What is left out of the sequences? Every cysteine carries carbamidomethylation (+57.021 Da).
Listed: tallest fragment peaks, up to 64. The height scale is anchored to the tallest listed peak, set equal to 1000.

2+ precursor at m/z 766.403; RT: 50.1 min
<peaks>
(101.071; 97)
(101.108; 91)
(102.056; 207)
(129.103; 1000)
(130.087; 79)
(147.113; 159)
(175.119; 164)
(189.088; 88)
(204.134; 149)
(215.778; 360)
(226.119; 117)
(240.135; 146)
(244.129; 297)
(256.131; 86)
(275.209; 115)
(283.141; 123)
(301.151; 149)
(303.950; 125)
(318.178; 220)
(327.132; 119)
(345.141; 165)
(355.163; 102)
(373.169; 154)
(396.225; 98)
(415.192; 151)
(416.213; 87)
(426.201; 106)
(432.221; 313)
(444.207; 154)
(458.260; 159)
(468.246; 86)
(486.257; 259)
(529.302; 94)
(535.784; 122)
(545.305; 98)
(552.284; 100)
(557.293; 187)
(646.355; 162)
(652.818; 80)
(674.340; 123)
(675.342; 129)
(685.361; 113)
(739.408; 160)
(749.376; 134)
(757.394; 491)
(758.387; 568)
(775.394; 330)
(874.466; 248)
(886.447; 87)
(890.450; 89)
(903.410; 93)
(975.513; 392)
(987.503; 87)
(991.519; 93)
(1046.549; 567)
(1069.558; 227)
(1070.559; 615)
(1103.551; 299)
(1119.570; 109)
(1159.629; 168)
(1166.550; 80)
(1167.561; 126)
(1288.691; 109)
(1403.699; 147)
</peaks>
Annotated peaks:
* 147.113 = y1
* 204.134 = y2
* 318.178 = y3
* 432.221 = y4
* 545.305 = y5
* 646.355 = y6
* 775.394 = y7
* 874.466 = y8
* 975.513 = y9
* 1046.549 = y10
* 1159.629 = y11
* 1288.691 = y12
* 1403.699 = y13
* 244.129 = b2
* 373.169 = b3
* 486.257 = b4
* 557.293 = b5
* 886.447 = b8
* 987.503 = b9
* 129.103 = y1-H2O
* 130.087 = y1-NH3
* 301.151 = y3-NH3
* 415.192 = y4-NH3
* 226.119 = b2-H2O
* 355.163 = b3-H2O
* 468.246 = b4-H2O
* 739.408 = b7-H2O
* 101.108 = a1
* 458.260 = a4
* 529.302 = a5
* 757.394 = precursor-H2O++
* 102.056 = imm(E)
Possible identities:
1. KDEIATVETINNGK	99%
Modifications: none
Molecular formula: C64H110N18O25
Monoisotopic mass: 1530.7890 Da
Intensity explained: 58%
Backbone bonds with an ion: 13 of 13
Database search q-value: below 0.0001
Protein: 4-trimethylaminobutyraldehyde dehydrogenase (Aldh9a1, Q9JLJ2)
Position in protein: 88-101
Organism: Mus musculus
Stretches of unproven order: none

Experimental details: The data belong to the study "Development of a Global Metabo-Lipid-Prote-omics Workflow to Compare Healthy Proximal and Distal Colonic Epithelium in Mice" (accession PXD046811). Organism: Mus musculus. The enzyme used for digestion was trypsin. Acquired on Q Exactive HF-X with HCD.